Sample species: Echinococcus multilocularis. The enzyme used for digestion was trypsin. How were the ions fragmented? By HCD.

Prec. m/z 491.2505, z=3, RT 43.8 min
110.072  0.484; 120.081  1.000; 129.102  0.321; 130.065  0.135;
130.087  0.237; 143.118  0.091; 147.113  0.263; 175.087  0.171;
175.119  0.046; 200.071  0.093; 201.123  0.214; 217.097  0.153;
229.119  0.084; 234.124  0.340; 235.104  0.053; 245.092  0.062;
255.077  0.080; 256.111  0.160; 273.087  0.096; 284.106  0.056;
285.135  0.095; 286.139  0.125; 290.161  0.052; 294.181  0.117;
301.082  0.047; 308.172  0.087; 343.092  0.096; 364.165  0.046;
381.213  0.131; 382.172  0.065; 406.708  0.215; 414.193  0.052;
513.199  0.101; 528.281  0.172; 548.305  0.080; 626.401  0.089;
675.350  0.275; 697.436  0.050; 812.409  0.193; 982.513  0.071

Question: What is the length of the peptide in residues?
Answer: Residues: 12.

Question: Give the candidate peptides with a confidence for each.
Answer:
  NFDLGIHFFSFK | 99%

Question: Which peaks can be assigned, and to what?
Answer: immonium F at 120.081; immonium H at 110.072; a2 at 234.124; y1-H2O at 129.102; y5 at 675.350; y1 at 147.113; y1-NH3 at 130.087; y6²⁺ at 406.708; internal-DL-CO at 201.123; y6 at 812.409; y4 at 528.281; y3 at 381.213; internal-DLG at 286.139; y2 at 294.181; internal-HF at 285.135; internal-GIH at 308.172; internal-DL at 229.119; y9²⁺ at 548.305; y8 at 982.513; b2-NH3 at 245.092

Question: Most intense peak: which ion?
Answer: Ion: immonium F. m/z: 120.081. Corresponds to the immonium ion of phenylalanine.

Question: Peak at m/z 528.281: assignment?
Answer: The peak at m/z 528.281 is y4: the last 4 residues (FSFK), charge 1+.